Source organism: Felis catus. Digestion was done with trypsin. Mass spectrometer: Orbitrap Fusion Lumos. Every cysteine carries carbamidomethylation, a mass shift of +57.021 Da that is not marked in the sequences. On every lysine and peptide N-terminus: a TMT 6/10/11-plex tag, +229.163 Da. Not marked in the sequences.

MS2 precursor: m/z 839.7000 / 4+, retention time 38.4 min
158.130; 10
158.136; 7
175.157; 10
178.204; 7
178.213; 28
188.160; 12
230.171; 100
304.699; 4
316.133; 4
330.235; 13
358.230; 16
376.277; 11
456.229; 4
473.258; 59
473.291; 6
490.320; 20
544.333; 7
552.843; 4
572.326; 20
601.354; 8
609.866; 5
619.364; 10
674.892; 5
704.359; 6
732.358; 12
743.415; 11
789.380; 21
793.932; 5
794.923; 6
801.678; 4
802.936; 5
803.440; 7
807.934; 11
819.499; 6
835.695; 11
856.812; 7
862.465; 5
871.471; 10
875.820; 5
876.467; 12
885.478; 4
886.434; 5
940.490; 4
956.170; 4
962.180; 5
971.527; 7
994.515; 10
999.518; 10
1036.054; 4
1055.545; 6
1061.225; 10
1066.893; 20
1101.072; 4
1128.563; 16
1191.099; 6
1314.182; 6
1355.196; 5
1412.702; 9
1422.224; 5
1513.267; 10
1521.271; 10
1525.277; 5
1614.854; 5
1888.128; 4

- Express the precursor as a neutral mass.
  By the relation M = (m/z − 1.00728) × 4, M is 3354.771 Da.

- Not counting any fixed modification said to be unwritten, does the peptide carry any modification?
  The answer is no.

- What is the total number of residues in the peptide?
  Length: 20 residues.

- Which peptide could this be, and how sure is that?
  {"QDVCGPLEKEHQEENQKENK": "confident"}

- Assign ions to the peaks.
    376.277 y1
  490.320 y2
  619.364 y3
  552.843 y5^2+
  609.866 y6^2+
  802.936 y9^2+
  871.471 y10^2+
  358.230 b1
  473.258 b2
  572.326 b3
  732.358 b4
  789.380 b5
  886.434 b6
  999.518 b7
  1128.563 b8
  743.415 b9^2+
  1614.854 b10
  807.934 b10^2+
  876.467 b11^2+
  940.490 b12^2+
  956.170 b18^3+
  473.291 y2-NH3
  601.354 y3-H2O
  793.932 y9-H2O^2+
  862.465 y10-H2O^2+
  456.229 b2-NH3
  330.235 a1
  544.333 a3
  704.359 a4
  971.527 a7
  230.171 whole tag
  803.440 y9^2+ isotope